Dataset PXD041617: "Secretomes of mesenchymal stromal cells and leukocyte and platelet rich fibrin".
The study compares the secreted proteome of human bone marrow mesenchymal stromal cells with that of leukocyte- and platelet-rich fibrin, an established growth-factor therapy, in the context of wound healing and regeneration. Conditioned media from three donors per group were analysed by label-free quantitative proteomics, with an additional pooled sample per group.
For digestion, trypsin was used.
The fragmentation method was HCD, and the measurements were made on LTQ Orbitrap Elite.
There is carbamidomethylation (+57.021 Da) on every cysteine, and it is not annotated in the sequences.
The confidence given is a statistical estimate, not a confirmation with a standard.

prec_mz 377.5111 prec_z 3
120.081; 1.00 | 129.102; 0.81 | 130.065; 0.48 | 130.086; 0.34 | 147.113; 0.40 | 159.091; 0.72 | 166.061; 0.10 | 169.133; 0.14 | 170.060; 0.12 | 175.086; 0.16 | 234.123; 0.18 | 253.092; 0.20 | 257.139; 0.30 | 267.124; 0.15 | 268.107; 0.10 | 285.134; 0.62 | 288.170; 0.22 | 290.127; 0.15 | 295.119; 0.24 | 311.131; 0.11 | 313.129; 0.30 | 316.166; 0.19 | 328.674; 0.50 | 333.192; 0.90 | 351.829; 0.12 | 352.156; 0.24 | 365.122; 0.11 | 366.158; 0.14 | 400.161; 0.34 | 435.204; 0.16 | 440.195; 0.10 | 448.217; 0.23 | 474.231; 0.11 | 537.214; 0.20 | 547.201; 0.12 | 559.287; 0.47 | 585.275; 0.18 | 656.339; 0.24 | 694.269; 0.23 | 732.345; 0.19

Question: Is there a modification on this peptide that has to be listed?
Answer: No.

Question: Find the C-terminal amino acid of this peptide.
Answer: Lysine (K).

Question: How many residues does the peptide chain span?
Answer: 8 residues long.

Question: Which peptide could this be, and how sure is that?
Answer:
1) NFHFHDWK (prob. 99%)

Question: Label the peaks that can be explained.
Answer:
147.113,y1
333.192,y2
448.217,y3
585.275,y4
732.345,y5
435.204,y6^2
129.102,y1-H2O
130.086,y1-NH3
316.166,y2-NH3
234.123,a2
400.161,FHD internal
120.081,immonium F
159.091,immonium W

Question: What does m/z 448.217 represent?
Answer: That's y3 at m/z 448.217, in other words the last 3 residues (DWK), charge 1+.